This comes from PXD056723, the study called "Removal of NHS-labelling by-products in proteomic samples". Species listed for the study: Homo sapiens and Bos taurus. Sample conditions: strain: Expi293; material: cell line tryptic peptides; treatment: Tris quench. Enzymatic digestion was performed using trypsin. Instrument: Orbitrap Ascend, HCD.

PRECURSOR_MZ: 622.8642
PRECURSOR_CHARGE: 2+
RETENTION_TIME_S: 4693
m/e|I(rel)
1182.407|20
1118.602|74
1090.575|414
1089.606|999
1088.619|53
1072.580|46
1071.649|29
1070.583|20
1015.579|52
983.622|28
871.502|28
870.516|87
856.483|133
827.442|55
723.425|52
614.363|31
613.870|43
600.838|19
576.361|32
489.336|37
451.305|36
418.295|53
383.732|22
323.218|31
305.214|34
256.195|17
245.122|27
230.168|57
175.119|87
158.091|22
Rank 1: [+304.2071]-LASFFLSR
Reliability: almost certain, 99%
Modifications: a TMTpro tag on the N-terminus
Chemical formula: C53[13C]7H94N12[15N]2O14
Precursor error: -8.9 ppm
Stretches of unproven order: L6-S7
What each peak is:
- 175.119: y1
- 870.516: b5
- 827.442: y7
- 418.295: b1
- 723.425: b4
- 613.870: precursor-H2O++
- 489.336: b2
- 305.214: tag ion
- 576.361: b3
- 614.363: precursor-NH3++
- 245.122: y2-NH3
- 158.091: y1-NH3